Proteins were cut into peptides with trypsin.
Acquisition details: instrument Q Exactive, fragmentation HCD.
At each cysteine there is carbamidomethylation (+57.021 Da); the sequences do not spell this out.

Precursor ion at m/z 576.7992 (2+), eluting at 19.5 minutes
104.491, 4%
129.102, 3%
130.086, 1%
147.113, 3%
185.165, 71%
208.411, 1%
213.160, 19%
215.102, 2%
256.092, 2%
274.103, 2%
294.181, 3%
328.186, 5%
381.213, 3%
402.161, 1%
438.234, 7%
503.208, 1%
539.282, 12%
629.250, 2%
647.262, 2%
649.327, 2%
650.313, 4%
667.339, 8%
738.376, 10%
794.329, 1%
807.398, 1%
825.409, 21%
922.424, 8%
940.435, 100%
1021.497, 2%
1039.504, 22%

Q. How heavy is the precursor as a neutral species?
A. 1151.584 Da, i.e. (m/z − 1.00728) × 2.

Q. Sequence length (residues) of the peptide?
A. A total of 11 residues.

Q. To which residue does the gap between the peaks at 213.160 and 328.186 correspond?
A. For a gap of 115.026, the match is asparagine (N) with deamidation, with residue mass 115.027.

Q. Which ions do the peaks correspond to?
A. 147.11 (y1 +K), 294.18 (y2 +F), 381.21 (y3 +S), 438.23 (y4 +G), 539.28 (y5 +T), 667.34 (y6 +Q), 738.38 (y7 +A), 825.41 (y8 +S), 940.44 (y9 +N(+0.98)), 1039.50 (y10 +V), 213.16 (b2 +IV), 328.19 (b3 +N(+0.98)), 129.10 (y1-H2O), 130.09 (y1-NH3), 649.33 (y6-H2O), 650.31 (y6-NH3), 807.40 (y8-H2O), 922.42 (y9-H2O), 1021.50 (y10-H2O), 185.17 (a2), 215.10 (int(VN(+0.98))), 256.09 (int(N(+0.98)SA-H2O)), 274.10 (int(N(+0.98)SA)), 402.16 (int(N(+0.98)SAQ))

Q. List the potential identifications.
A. IVN(+0.98)SAQTGSFK, probability 0.99